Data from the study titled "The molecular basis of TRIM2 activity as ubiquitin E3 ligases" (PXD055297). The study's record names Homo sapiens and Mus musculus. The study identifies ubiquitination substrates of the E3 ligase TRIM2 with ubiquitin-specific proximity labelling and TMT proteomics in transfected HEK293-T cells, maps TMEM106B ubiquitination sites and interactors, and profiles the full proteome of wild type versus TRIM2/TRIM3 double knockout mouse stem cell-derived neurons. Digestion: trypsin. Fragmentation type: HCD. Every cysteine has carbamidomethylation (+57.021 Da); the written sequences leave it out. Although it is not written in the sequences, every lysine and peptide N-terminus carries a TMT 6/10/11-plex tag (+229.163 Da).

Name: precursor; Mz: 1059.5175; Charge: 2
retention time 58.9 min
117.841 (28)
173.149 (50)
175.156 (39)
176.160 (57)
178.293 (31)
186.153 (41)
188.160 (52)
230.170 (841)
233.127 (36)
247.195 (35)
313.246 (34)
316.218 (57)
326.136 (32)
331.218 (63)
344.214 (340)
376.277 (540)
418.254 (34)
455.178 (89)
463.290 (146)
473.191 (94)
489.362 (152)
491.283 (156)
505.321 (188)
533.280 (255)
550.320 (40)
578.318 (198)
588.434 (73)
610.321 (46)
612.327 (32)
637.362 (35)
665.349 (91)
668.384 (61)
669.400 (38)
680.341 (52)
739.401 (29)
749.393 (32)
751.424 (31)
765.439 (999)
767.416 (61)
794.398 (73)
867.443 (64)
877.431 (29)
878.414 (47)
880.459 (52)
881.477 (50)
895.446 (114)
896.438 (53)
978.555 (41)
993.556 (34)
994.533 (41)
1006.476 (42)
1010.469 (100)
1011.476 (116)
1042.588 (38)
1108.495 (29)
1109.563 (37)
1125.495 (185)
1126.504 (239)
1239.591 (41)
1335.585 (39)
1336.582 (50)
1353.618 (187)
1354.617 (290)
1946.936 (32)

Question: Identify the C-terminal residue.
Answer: That is lysine (K).

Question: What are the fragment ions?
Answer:
376.277	y1 +K
505.321	y2 +E
668.384	y3 +Y
765.439	y4 +P
880.459	y5 +D
993.556	y6 +I
344.214	b1 +N
491.283	b2 +F
578.318	b3 +S
665.349	b4 +S
895.446	b6 +TE
1010.469	b7 +D
1125.495	b8 +D
1353.618	b10 +ID
877.431	b6-H2O
878.414	b6-NH3
1335.585	b10-H2O
1336.582	b10-NH3
316.218	a1
463.290	a2
550.320	a3
867.443	a6
473.191	int EDDI
230.170	whole tag
1011.476	b7 M+1
1126.504	b8 M+1
1354.617	b10 M+1

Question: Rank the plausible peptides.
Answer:
1. NFSSTEDDIDPYEK: almost certain

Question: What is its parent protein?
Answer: AT-rich interactive domain-containing protein 4A (Arid4a, F8VPQ2, Mus musculus), residues 841 to 854.